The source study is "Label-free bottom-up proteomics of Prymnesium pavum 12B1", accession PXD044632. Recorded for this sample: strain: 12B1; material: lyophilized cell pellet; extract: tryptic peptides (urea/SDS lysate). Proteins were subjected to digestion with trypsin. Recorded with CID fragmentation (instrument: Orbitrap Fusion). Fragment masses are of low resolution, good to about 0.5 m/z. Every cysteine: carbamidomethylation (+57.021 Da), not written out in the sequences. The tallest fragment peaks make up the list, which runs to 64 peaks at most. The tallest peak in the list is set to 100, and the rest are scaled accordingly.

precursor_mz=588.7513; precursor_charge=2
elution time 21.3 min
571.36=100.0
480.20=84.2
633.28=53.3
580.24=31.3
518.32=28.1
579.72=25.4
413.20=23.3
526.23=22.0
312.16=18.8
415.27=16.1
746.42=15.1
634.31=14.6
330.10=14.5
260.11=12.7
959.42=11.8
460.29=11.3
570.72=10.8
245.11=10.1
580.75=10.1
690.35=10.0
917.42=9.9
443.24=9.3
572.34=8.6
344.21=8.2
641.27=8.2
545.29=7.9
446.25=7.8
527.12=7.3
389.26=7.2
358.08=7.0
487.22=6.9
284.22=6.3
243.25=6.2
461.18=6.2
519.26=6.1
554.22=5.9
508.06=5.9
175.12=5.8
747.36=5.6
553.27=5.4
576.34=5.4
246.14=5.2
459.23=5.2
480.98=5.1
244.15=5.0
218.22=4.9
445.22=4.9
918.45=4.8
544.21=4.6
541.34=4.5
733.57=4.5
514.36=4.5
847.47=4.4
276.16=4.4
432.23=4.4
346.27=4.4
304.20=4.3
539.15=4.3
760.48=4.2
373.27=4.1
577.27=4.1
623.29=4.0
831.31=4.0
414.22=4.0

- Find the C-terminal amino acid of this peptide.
  Residue: lysine (K).

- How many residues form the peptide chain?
  Residues: 11.

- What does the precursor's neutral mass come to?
  The expression (m/z − 1.00728) × 2 evaluates to 1175.488 Da.

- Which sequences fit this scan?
  EGDELDGDQAK
Probability correct: 99%

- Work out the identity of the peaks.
  y_2 at 218.22, y_3 at 346.27, y_5 at 518.32, y_5++ at 260.11, y_6 at 633.28, y_7 at 746.42, b_5 at 544.21, b_8 at 831.31, b_9 at 959.42, y_4-H2O at 443.24, b_3-H2O at 284.22, b_4-H2O at 413.20, b_5-H2O at 526.23, b_6-H2O at 641.27, prec-H2O++ at 579.72, b_4-H2O isotope at 414.22, y_5 isotope at 519.26, b_5-H2O isotope at 527.12, y_6 isotope at 634.31, y_7 isotope at 747.36

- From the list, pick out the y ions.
  y2, y3, y5, y6 and y7.

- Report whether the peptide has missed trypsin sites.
  None present.